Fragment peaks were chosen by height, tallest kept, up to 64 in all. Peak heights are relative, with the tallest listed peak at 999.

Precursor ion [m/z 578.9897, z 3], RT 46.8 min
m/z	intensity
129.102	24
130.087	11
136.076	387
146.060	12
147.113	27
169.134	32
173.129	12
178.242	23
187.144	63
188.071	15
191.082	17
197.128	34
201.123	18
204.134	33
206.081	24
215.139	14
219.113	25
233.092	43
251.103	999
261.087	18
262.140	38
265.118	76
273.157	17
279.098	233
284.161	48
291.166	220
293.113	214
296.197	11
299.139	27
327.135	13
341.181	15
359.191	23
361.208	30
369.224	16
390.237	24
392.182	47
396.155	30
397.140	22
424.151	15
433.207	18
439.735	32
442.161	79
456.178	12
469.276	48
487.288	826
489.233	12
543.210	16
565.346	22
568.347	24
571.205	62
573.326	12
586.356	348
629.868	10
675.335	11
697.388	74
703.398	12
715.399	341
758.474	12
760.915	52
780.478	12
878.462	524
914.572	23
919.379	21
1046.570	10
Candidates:
  TIDFLVEHSKPVPPR 0.90
Chemical formula: C80H127N21O22
Theoretical neutral mass: 1733.9465 Da
Error: +0.5 ppm
Bonds covered: 8 of 14
Fragment ions:
ion	m/z
a2	187.144
y13^2+	760.915
b2-18	197.128
y5	565.346
y3	369.224
b2	215.139
y7	780.478
y12^2+	703.398
y10^2+	573.326
y11^2+	629.868
y9	1046.570
Further peaks fit a co-eluting peptide: DYYEVPVSGK (2+, m/z 578.78): y1 147.113, y2 204.134, b2 279.098, y3 291.166, y4 390.237, b3 442.161, y5 487.288, b4 571.205, y6 586.356, y7 715.399, y8 878.462

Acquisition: The sample material stems from Moorella thermoacetica ATCC 39073. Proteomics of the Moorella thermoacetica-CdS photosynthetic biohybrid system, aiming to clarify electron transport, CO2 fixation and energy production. Sample details: strain: ATCC 39073. Proteolysis: trypsin. Instrument used: Orbitrap Fusion Lumos. Fragmentation used: HCD.